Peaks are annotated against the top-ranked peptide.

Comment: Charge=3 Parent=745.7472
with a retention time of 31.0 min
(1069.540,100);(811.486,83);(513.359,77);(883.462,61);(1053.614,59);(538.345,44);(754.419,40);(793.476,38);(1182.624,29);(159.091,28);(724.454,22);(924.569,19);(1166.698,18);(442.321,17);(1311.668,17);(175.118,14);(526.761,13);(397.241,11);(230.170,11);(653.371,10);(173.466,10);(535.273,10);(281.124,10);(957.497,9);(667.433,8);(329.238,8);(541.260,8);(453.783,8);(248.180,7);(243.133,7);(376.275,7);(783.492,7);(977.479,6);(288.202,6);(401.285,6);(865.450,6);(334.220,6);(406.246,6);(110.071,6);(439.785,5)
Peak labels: H immonium = 110.071; W immonium = 159.091; y1 = 175.118; tag ion = 230.170; int LE = 243.133; y2 = 288.202; b1 = 329.238; y3 = 401.285; b2 = 442.321; b3 = 513.359; y8-NH3++ = 526.761; y8++ = 535.273; y4 = 538.345; int PGGSLE = 541.260; y5 = 653.371; b5 = 667.433; b6 = 724.454; y6 = 754.419; a7 = 783.492; b7-H2O = 793.476; b7 = 811.486; y7-H2O = 865.450; y7 = 883.462; b8 = 924.569; b9 = 1053.614; y8 = 1069.540; b10 = 1166.698; y9 = 1182.624; y10 = 1311.668
Sequences that fit:
#1 [+229.1629]-VLAPGGSLEIWETDHLLR, probability 99%
Formula: C99[13C]4H164N25[15N]O29
Monoisotopic mass: 2234.2262 Da
Precursor error: -2.9 ppm
Matched intensity: 90%
Bonds covered: 16 of 17
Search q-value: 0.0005
Protein's organism: Chaetomium thermophilum

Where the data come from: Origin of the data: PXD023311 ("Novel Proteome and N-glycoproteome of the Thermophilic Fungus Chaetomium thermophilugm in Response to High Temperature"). Taxon: Thermochaetoides thermophila. The sample was digested using trypsin. The measurements used Q Exactive Plus as the mass spectrometer and HCD for fragmentation.